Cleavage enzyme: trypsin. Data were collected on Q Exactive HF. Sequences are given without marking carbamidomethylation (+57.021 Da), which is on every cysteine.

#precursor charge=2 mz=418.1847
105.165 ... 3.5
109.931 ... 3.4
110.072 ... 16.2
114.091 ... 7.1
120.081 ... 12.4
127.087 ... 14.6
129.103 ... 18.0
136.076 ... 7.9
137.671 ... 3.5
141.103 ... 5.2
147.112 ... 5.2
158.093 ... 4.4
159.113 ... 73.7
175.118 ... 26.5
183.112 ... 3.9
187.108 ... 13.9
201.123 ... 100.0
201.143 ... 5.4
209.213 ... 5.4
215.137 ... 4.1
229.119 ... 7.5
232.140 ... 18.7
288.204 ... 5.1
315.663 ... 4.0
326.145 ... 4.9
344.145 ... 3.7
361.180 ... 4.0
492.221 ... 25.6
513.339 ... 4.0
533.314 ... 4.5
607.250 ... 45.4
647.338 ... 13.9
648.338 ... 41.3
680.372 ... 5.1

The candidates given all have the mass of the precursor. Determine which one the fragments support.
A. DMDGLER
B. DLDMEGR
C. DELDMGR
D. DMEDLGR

Result: B, DLDMEGR. Compare the matched b and y ions: 1 for A, 7 for B, 2 for C and 2 for D.

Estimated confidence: 0.99
Labelled peaks:
- a2+, 201.123
- y5+, 607.250
- y1+, 175.118
- y4+, 492.221
- y2+, 232.140
- b2+, 229.119
- y1-NH3+, 158.093
- y3+, 361.180
- b3+, 344.145